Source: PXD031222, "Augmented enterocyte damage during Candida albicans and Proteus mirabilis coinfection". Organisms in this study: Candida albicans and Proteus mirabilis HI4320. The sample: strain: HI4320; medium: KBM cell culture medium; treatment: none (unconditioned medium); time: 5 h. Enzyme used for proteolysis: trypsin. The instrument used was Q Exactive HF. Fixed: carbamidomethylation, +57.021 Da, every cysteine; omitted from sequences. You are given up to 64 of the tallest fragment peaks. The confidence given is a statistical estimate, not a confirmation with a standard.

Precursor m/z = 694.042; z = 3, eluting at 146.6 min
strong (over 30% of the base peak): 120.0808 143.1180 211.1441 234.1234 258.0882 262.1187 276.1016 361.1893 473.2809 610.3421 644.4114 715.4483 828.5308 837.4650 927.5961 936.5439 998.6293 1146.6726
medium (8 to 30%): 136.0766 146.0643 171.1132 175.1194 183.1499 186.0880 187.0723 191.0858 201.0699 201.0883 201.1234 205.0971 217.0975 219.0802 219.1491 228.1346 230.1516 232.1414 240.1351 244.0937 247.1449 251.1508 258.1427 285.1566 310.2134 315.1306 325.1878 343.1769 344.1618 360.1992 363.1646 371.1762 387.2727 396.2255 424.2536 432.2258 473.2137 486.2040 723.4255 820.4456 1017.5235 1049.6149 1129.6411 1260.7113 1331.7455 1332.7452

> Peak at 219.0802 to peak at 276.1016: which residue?
Delta = 57.0214; match: glycine (G) (residue mass 57.0215).

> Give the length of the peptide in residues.
The peptide has 19 residues.

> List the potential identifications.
{"MSGINFVANPLVNIHLQGR": 0.99}

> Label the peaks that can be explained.
120.0808 = imm. F, 143.1180 = internal GI-CO, 171.1132 = internal GI, 175.1194 = y1+, 183.1499 = internal PL-CO, 186.0880 = internal AN, 191.0858 = a2+, 201.0699 = b2-H2O+, 211.1441 = internal PL, 219.0802 = b2+, 219.1491 = internal FV-CO, 228.1346 = internal IN, 232.1414 = y2+, 240.1351 = internal SGI-H2O, 247.1449 = internal FV, 251.1508 = internal IH, 258.0882 = b3-H2O+, 258.1427 = internal SGI, 276.1016 = b3+, 285.1566 = internal GIN, 310.2134 = internal PLV, 325.1878 = internal NPL, 343.1769 = y3-NH3+, 360.1992 = y3+, 361.1893 = internal NFV, 371.1762 = b4-H2O+, 396.2255 = internal ANPL, 424.2536 = internal NPLV, 432.2258 = internal GINF, 473.2809 = y4+, 486.2040 = b5-NH3+, 610.3421 = y5+, 723.4255 = y6+, 820.4456 = y7-NH3+, 837.4650 = y7+, 936.5439 = y8+, 1049.6149 = y9+, 1129.6411 = y10-NH3+, 1146.6726 = y10+, 1260.7113 = y11+, 1331.7455 = y12+, 1332.7452 = y12+ M+1
Likely also present: FGGEAVLAGSIIVR, 2+, precursor 694.90. Ions: 205.0971 = b2+, 262.1187 = b3+, 387.2727 = y3+, 644.4114 = y6+, 715.4483 = y7+, 828.5308 = y8+, 927.5961 = y9+, 998.6293 = y10+